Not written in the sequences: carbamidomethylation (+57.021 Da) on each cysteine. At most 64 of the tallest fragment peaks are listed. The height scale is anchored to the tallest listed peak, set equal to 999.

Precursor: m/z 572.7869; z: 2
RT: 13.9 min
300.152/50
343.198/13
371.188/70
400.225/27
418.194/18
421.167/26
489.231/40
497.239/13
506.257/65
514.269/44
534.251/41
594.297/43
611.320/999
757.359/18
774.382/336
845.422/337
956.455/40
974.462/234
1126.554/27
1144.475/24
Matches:
1. GIEAYPNGPAR (prob. 99%)
Modifications: none; Elemental formula: C50H77N15O16; Monoisotopic mass: 1143.5673 Da; Precursor error: -7.0 ppm; Matched intensity: 94%; Bond coverage: 6 of 10; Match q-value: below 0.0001; Order not fixed by the main ion series: G1-I2, G8-R11
Fragment annotation: b3 = 300.152, b4 = 371.188, y4 = 400.225, y5-NH3 = 497.239, a5 = 506.257, y5 = 514.269, b5 = 534.251, y6-NH3 = 594.297, y6 = 611.320, y7-NH3 = 757.359, y7 = 774.382, y8 = 845.422, y9-H2O = 956.455, y9 = 974.462

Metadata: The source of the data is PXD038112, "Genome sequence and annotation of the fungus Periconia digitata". The sample was obtained from Periconia digitata. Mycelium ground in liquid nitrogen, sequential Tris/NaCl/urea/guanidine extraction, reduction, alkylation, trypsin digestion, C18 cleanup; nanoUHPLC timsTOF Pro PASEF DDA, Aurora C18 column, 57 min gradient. Experimental condition: strain: Y3 (CNCM I-4278); material: mycelium. Proteolysis was carried out with trypsin. The peptides were measured on timsTOF Pro.